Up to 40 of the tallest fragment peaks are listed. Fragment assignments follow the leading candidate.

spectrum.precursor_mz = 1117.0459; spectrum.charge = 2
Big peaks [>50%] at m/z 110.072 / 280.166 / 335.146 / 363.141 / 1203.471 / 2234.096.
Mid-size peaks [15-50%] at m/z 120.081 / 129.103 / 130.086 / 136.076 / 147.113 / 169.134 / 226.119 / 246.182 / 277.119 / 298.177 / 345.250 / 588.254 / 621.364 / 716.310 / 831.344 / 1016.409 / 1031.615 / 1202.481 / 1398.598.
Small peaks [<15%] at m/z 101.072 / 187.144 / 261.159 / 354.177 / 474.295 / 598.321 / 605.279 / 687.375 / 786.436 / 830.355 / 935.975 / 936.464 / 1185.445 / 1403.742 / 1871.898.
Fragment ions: 101.072 -> immonium Q, 110.072 -> immonium H, 120.081 -> immonium F, 129.103 -> y1-H2O, 130.086 -> y1-NH3, 147.113 -> y1, 226.119 -> int(PQ), 246.182 -> y2, 261.159 -> int(LF), 277.119 -> int(FE), 280.166 -> int(PVT-H2O), 298.177 -> int(PVT), 335.146 -> a4, 345.250 -> y3, 354.177 -> int(PQQ), 363.141 -> b4, 474.295 -> y4, 588.254 -> b6, 621.364 -> y5, 687.375 -> int(PVTLFE), 716.310 -> b7, 830.355 -> b8, 935.975 -> y17++, 1016.409 -> b10, 1031.615 -> y9, 1185.445 -> b12-NH3, 1202.481 -> b12, 1398.598 -> b14, 1403.742 -> y13
Putative peptide: AN[Ammonia-loss]GHPQQNGEGEPVTLFEVVK
How sure: medium, 70%

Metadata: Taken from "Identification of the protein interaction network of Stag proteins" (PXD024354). Sample species: Homo sapiens. Protein cleavage by trypsin. Analysis was carried out on Q Exactive. Fragment peaks have been charge-reduced to 1+ wherever their charge could be determined.